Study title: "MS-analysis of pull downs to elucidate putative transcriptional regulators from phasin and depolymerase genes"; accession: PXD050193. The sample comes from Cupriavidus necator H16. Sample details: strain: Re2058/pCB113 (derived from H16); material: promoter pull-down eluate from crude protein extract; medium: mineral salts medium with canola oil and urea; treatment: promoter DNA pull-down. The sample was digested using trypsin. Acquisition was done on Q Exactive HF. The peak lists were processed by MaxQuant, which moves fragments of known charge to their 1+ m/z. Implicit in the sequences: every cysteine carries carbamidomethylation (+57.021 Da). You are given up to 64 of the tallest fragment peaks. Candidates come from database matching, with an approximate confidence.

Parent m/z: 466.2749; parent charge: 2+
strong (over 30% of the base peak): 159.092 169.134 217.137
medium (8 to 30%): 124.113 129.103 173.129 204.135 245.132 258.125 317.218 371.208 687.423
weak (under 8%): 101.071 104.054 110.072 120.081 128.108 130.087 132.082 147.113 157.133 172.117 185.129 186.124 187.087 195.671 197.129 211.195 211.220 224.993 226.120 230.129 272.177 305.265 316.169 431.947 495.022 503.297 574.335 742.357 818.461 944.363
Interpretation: LMLAWIGK (99%)
Mods: none
Precursor mass error: -0.9 ppm
Cleavages seen: 7 of 7
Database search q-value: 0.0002
From protein: Replication initiation protein RepA (pA2, Q0K5B7)
Taxon: Cupriavidus necator
Identified fragments:
M immonium: 104.05
y1-H2O: 129.10
y1-NH3: 130.09
y1: 147.11
internal-LA-CO: 157.13
W immonium: 159.09
internal-LA: 185.13
y2-H2O: 186.12
y2: 204.14
a2: 217.14
internal-AW-CO: 230.13
b2: 245.13
internal-AW: 258.13
internal-MLA: 316.17
y3: 317.22
internal-LAW: 371.21
y4: 503.30
y5: 574.34
y6: 687.42
y7: 818.46